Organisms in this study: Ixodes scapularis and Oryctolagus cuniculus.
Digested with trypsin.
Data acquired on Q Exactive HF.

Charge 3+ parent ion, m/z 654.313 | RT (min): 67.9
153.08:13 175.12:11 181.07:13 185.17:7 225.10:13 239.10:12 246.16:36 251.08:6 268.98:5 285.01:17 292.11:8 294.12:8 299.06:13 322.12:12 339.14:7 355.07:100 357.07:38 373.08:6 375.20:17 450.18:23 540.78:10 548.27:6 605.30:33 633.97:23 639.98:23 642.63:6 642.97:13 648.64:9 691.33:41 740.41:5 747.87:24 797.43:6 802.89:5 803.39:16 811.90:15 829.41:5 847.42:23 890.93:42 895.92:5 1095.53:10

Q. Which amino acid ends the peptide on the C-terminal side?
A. It is arginine (R).

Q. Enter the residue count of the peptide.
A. It has 17 residues.

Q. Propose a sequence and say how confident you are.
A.
  (carb)-HSAQIGDESFSIRDEAR | probable

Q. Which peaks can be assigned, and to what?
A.
153.08 a1
175.12 y1
181.07 b1
225.10 b4-H2O++
246.16 y2
339.14 b3
375.20 y3
450.18 b4-NH3
540.78 y9++
605.30 y10++
648.64 p-NH3+++
691.33 y12++
747.87 y13++
802.89 y14-H2O++
803.39 y14-NH3++
811.90 y14++
847.42 y15++
890.93 y16++

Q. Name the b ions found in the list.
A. b1 and b3.